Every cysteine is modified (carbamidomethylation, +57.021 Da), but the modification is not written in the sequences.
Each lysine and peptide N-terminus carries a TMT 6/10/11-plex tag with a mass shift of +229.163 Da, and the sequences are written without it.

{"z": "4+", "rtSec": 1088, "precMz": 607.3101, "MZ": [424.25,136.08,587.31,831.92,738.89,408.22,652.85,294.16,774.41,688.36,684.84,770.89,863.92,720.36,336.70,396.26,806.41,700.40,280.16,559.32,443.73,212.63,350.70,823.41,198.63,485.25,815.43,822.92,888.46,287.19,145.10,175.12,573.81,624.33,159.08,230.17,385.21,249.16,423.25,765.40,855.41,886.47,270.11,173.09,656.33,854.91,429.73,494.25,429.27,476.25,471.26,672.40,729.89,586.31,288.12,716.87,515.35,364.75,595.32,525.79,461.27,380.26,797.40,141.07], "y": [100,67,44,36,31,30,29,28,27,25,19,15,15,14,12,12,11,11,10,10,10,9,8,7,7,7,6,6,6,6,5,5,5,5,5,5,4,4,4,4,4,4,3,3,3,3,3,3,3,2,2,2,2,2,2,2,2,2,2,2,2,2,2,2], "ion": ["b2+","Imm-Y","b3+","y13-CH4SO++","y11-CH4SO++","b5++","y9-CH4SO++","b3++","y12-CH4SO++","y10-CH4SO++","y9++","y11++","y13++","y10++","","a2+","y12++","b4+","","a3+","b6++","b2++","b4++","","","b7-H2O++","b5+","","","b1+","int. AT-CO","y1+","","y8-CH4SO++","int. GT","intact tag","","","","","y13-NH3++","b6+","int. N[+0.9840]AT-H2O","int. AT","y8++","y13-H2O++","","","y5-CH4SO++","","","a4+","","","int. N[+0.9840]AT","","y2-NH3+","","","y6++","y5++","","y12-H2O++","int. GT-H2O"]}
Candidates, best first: {"GHYLN[+0.9840]ATAGTCEEM[+15.9949]IKR": 0.50, "GHYLN[+0.9840]ATAGTCEEM[+15.9949]LKR": 0.50}
Mass alone cannot separate the I and L versions.

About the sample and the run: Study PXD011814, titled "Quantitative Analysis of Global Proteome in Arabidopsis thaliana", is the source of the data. The analysed material came from Arabidopsis thaliana. Conditions of this sample: material: seedling. Digestion was done with trypsin. Acquired on Q Exactive with HCD.